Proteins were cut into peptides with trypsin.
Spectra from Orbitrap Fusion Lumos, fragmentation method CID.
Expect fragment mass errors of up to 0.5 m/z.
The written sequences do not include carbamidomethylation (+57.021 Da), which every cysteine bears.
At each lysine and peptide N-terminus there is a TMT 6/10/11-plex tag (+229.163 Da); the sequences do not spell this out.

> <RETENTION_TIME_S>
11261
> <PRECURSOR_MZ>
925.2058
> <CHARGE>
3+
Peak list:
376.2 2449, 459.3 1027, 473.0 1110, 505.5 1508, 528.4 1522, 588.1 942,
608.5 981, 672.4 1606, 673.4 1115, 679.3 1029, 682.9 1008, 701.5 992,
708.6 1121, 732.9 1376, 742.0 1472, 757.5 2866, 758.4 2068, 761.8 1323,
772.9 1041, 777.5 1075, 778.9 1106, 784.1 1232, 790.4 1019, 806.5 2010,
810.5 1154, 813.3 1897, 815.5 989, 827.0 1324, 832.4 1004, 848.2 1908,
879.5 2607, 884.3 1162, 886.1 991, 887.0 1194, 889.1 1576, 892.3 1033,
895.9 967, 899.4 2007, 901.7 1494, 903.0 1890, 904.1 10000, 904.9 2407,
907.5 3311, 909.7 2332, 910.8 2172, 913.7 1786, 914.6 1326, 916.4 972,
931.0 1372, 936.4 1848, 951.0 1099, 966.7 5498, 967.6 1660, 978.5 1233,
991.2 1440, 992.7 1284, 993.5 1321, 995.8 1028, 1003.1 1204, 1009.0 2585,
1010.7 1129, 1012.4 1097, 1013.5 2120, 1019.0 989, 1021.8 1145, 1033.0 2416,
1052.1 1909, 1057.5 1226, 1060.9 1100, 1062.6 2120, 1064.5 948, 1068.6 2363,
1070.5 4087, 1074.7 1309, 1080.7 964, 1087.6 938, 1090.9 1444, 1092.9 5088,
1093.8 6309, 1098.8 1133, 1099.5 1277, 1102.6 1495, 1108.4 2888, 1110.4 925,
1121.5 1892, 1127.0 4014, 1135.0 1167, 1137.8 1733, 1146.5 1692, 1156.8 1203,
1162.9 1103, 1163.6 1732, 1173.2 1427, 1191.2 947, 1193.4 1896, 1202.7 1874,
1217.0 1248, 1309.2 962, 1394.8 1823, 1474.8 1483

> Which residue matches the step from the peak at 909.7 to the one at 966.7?
The step is 57.0; glycine (G) has residue mass 57.0 and matches it.

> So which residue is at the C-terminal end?
Lysine, K.

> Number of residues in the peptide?
It contains 21 residues.

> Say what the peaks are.
376.2 -> y1 +K; 909.7 -> y6; 966.7 -> y7 +G; 1217.0 -> y9 +HL; 761.8 -> y12^2+ +AAY; 1003.1 -> y16^2+; 672.4 -> b4; 1010.7 -> b7 +PIQ; 1394.8 -> b11; 848.2 -> b13^2+ +YH; 904.1 -> b14^2+ +L; 992.7 -> b7-H2O; 967.6 -> y7 isotope

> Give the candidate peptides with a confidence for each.
DILTPIQIEAAYHLGPHVISK
Reliability: almost certain, 99%
Close rivals: none

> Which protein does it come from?
Integrin alpha-4 (ITGA4, P13612), residues 570 to 590.

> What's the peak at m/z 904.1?
The ion at m/z 904.1 is b14^2+, corresponding to the first 14 residues (DILTPIQIEAAYHL), charge 2+.

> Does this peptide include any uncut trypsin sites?
None.

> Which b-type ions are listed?
b4, b7, b11, b13 and b14.